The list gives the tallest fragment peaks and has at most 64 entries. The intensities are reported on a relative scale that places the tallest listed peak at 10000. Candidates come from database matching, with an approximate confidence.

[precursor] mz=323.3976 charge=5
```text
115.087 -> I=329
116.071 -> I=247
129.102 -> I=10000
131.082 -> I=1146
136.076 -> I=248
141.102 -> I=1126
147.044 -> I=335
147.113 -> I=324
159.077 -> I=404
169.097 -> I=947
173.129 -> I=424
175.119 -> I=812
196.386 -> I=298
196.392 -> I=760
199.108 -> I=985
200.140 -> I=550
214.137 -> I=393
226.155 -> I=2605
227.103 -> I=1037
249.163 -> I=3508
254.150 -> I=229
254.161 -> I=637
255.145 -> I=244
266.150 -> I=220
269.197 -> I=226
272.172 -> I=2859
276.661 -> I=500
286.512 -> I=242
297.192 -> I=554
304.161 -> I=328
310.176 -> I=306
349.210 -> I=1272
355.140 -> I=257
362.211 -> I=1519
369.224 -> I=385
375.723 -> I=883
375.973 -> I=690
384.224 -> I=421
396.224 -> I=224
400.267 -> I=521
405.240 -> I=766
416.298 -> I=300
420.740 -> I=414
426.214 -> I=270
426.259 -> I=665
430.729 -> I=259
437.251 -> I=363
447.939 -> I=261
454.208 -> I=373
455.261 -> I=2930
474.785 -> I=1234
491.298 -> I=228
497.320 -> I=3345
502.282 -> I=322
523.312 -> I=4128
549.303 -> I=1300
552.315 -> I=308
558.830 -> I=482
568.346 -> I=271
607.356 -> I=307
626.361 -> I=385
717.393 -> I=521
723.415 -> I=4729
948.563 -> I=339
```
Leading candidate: LSAKPAPPKPEPKPR [0.98]
PTMs: none | Molecular formula: C74H125N21O19 | Theoretical neutral mass: 1611.9461 Da | Precursor mass error: +3.4 ppm | Matched intensity: 64% | Precursor neutral mass: 1611.952 Da | Order not fixed by the main ion series: L1-A6
Fragment matches:
- SA-28 internal, 131.082
- PA-28 internal, 141.102
- SA internal, 159.077
- PA internal, 169.097
- a2, 173.129
- y1, 175.119
- PE-28 internal, 199.108
- AK internal, 200.140
- KP internal, 226.155
- PE internal, 227.103
- y4(2+), 249.163
- b3-18, 254.150
- y2-18, 254.161
- y2-17, 255.145
- PAP internal, 266.150
- y2, 272.172
- AKP internal, 297.192
- y9(3+), 349.210
- y6(2+), 362.211
- SAKP internal, 384.224
- y3, 400.267
- b12(3+), 405.240
- y7(2+), 426.259
- b13(3+), 447.939
- y8(2+), 474.785
- PAPPK internal, 491.298
- y4, 497.320
- y9(2+), 523.312
- PPKPE internal, 549.303
- b11(2+), 558.830
- b6, 568.346
- b12(2+), 607.356
- y5, 626.361
- y6, 723.415
- y8, 948.563

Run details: Source organism: Homo sapiens. Sample conditions: strain: HEK293; material: cells; fraction: 05. Digestion was done with trypsin. MS2 fragmentation method: HCD.